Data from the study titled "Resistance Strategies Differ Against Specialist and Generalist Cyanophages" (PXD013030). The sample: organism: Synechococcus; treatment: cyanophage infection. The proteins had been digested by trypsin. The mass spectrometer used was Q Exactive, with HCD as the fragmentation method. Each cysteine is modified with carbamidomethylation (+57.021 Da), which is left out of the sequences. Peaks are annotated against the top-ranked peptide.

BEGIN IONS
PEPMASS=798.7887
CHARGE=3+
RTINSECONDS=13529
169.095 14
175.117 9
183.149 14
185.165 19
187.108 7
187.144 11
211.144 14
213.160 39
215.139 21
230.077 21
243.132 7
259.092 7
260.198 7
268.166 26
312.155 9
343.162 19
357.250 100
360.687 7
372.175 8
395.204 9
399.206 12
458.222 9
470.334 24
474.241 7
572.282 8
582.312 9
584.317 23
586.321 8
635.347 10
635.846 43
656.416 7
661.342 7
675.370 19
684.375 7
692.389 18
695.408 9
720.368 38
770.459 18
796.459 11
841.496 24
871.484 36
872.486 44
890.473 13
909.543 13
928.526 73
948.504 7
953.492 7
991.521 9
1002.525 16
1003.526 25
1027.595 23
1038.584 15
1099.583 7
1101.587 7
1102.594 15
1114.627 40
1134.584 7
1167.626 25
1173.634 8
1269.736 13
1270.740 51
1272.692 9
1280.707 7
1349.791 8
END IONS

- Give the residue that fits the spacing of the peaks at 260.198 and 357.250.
  The two peaks differ by 97.052; this matches proline (P), residue mass 97.053.

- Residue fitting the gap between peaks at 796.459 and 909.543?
  Subtraction gives 113.084, which matches the residue mass of leucine or isoleucine (L/I) (113.084).

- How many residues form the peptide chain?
  21 residues.

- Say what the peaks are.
  183.149 is internal-PL-CO | 187.108 is internal-SV | 187.144 is a2 | 211.144 is internal-PL | 215.139 is b2 | 243.132 is internal-LE | 259.092 is internal-EE | 260.198 is y2 | 312.155 is b3-H2O | 357.250 is y3 | 372.175 is internal-LEE | 458.222 is b4 | 470.334 is y4 | 582.312 is internal-PLLEE | 584.317 is b10++ | 586.321 is b5 | 656.416 is y5 | 675.370 is b12-H2O++ | 684.375 is b12++ | 770.459 is y6 | 796.459 is b7 | 841.496 is y7 | 909.543 is b8 | 928.526 is y8 | 1027.595 is y9 | 1038.584 is b9 | 1114.627 is y10 | 1167.626 is b10 | 1280.707 is b11

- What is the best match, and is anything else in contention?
  * LTDQKPLLEELSVSANWLPLK (0.90)
Probably co-isolated: NDIPSVLNTFTAETGLPIDYGR/3 at m/z 798.41, with 230.077 is b2 | 343.162 is b3 | 395.204 is y3 | 720.368 is y6 | 890.473 is y8 | 991.521 is y9